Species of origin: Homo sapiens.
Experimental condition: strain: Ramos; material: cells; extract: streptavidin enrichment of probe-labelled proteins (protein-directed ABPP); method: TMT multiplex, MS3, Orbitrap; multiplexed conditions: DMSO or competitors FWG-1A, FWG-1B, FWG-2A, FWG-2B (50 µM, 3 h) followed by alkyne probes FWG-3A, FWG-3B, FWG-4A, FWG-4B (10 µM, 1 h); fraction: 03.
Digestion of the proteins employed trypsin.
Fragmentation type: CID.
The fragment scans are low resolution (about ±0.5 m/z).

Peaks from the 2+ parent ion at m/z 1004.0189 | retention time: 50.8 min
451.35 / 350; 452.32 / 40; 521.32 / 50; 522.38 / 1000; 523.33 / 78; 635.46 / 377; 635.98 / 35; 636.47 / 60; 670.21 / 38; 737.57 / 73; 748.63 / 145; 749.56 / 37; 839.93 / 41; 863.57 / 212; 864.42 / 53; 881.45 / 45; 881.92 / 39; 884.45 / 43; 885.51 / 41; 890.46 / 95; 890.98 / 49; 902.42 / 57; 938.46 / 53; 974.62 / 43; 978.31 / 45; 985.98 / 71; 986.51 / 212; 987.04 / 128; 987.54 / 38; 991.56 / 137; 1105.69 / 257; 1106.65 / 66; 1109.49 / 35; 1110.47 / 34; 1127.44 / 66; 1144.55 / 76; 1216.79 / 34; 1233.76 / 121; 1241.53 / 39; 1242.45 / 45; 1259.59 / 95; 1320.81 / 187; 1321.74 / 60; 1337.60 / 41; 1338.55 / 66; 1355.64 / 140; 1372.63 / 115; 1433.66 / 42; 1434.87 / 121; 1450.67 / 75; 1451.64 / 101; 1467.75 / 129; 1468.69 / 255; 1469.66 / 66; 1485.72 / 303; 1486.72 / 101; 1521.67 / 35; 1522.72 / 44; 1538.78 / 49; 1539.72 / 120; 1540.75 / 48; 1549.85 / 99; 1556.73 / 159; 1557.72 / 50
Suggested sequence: NLTEDNSQNQDLIAK[TMTpro]
How sure: high, 99%
Calculated monoisotopic mass: 2006.0241 Da
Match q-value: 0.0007
Source protein: Ataxin-10 (ATXN10, Q9UBB4)
Location: 424-438
Neutral mass: 2006.023 Da
Order not shown by the fragments: N1-L2
Fragment ions: y1 (451.35); y2 (522.38); y3 (635.46); y4 (748.63); y5 (863.57); y6 (991.56); y7 (1105.69); y8 (1233.76); y9 (1320.81); y10 (1434.87); y11 (1549.85); y12 2+ (839.93); y13 2+ (890.46); b8 (902.42); b10 (1144.55); b11 (1259.59); b12 (1372.63); b13 (1485.72); b14 (1556.73); y6-NH3 (974.62); y8-NH3 (1216.79); b6-NH3 (670.21); b8-H2O (884.45); b10-NH3 (1127.44); b11-H2O (1241.53); b11-NH3 (1242.45); b12-NH3 (1355.64); b13-H2O (1467.75); b13-NH3 (1468.69); b14-H2O (1538.78); b14-NH3 (1539.72); y1 iso1 (452.32); y2 iso1 (523.33); y4 iso1 (749.56); y5 iso1 (864.42); y7 iso1 (1106.65); y9 iso1 (1321.74); b13-NH3 iso1 (1469.66); b13 iso1 (1486.72); b14-NH3 iso1 (1540.75); b14 iso1 (1557.72)